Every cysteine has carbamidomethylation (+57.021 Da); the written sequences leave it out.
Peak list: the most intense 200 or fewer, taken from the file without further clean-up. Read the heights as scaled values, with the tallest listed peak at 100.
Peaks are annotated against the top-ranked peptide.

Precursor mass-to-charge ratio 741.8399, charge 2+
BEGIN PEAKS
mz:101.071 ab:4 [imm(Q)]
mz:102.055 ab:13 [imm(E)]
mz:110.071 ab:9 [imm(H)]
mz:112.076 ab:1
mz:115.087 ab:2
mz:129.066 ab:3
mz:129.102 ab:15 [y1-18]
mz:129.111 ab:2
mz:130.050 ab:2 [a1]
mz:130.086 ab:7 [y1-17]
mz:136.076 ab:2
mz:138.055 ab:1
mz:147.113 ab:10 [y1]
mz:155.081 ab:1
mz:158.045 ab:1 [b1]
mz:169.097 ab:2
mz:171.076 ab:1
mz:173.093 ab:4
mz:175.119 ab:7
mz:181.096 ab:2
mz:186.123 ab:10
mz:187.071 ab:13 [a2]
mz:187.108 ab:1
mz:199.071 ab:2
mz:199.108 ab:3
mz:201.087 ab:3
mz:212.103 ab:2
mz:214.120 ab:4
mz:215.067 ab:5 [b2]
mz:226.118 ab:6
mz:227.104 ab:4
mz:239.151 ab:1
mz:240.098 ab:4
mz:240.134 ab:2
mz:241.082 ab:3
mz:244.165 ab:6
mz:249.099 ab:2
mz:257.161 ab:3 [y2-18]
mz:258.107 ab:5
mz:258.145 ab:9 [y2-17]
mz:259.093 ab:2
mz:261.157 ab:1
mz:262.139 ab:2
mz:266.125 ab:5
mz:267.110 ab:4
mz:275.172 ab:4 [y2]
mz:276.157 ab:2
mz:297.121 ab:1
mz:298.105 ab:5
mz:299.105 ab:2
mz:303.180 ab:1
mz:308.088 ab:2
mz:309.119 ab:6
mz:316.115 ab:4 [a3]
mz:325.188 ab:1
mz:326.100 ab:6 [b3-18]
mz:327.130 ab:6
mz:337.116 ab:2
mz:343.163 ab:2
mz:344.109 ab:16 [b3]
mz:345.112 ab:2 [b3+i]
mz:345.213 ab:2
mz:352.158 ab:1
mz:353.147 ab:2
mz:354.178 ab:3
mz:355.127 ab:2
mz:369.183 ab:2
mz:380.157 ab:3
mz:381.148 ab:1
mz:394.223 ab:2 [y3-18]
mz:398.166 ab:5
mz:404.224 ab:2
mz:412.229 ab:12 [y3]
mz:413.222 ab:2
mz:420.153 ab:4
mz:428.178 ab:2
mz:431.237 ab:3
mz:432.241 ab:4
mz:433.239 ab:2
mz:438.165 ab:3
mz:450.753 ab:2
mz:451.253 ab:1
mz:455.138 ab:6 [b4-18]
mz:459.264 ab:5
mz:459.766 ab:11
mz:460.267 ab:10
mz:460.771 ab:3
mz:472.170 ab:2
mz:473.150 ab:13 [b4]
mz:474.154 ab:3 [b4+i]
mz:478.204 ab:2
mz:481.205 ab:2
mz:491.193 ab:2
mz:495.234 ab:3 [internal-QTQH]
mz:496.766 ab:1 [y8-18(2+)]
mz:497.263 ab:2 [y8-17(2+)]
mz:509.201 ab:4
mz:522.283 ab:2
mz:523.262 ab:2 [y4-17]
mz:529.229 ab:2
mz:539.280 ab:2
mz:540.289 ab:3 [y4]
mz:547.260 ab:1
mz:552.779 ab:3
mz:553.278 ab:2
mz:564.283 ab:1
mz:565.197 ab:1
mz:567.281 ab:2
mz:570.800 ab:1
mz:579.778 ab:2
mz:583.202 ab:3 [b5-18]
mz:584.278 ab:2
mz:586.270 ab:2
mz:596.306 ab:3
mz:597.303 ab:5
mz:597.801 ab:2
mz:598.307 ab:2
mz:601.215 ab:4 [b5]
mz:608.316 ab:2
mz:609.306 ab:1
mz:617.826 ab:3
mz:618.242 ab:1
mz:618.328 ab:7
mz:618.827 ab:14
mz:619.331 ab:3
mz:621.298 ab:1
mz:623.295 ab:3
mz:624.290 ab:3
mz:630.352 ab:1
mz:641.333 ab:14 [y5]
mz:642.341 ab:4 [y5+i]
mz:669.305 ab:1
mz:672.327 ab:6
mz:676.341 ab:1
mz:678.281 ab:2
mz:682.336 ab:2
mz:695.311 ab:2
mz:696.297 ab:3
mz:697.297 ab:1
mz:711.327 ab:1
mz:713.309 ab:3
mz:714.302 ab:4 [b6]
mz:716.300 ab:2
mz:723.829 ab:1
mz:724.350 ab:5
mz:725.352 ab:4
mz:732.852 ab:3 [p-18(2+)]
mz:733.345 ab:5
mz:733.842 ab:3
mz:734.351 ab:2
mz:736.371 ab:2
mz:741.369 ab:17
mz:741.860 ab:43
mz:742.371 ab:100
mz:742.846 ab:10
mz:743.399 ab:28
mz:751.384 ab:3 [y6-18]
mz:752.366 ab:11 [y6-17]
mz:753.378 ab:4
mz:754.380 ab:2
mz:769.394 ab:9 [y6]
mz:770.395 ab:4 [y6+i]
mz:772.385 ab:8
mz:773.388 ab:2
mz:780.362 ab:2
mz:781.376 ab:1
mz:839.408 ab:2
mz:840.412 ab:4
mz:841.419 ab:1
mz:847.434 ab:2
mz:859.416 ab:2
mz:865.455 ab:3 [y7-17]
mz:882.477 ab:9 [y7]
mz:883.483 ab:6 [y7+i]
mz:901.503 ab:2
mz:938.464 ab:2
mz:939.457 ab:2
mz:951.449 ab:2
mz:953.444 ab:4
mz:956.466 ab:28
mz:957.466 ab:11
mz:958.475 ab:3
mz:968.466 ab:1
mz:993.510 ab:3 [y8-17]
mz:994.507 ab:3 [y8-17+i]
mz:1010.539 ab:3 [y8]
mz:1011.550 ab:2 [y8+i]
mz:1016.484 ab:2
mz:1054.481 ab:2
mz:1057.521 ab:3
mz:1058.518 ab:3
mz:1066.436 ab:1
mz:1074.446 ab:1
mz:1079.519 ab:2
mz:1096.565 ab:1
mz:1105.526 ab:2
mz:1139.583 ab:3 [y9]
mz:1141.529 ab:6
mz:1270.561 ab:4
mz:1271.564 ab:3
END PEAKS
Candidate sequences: {"(fo)-EGEEQLQTQHQK": "90%"}
Modified residues: formylation on the N-terminus
Monoisotopic mass: 1481.6747 Da
Precursor error: -6.3 ppm
Share of listed intensity explained: 29%
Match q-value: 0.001
Source protein: DNA-directed RNA polymerase II subunit RPB2 (POLR2B, P30876)

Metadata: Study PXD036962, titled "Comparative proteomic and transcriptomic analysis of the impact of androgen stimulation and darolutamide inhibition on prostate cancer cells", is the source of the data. The biological material was derived from Homo sapiens. Sample conditions: strain: VCaP; material: prostate cancer cell line. The protease used was trypsin. Precursors were fragmented using HCD; instrument: Q Exactive Plus.